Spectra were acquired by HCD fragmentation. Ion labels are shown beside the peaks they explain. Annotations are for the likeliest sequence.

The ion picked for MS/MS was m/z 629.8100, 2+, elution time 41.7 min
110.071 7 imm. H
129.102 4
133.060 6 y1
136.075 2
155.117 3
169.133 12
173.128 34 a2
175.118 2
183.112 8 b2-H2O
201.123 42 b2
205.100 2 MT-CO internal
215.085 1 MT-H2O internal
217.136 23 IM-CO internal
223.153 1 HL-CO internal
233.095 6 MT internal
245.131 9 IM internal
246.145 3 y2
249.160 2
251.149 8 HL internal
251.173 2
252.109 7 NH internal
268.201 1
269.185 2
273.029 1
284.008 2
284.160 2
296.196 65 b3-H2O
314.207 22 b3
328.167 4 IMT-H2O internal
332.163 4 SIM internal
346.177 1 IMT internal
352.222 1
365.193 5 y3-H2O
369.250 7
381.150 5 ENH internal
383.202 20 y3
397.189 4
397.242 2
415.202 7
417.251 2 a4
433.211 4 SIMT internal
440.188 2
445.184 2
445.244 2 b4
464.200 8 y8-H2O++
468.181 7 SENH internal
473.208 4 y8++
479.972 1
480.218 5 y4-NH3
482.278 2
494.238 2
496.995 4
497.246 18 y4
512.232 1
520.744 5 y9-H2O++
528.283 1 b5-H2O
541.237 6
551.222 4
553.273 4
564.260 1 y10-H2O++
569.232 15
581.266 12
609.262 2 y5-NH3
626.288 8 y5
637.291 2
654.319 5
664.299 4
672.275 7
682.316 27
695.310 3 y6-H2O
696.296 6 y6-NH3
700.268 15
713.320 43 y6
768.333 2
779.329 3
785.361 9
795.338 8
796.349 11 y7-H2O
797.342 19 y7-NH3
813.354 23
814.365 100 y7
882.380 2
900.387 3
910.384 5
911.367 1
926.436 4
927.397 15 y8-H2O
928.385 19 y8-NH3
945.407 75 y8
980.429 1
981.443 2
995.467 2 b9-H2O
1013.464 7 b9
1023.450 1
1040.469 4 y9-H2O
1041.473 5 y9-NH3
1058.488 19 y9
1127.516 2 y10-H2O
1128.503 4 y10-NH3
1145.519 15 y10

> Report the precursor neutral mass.
Applying (m/z − 1.00728) × 2 yields 1257.605 Da.

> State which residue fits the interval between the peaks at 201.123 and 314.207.
The match is leucine or isoleucine (L/I): gap 113.084, residue mass 113.084.

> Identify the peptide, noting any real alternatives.
LSIMTSENHLN
Confidence: 0.99

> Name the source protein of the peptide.
Fermitin family homolog 2 (FERMT2, Q96AC1), residues 327 to 337.

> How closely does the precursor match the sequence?
m/z calculated: 629.8084. Resulting error: +2.5 ppm.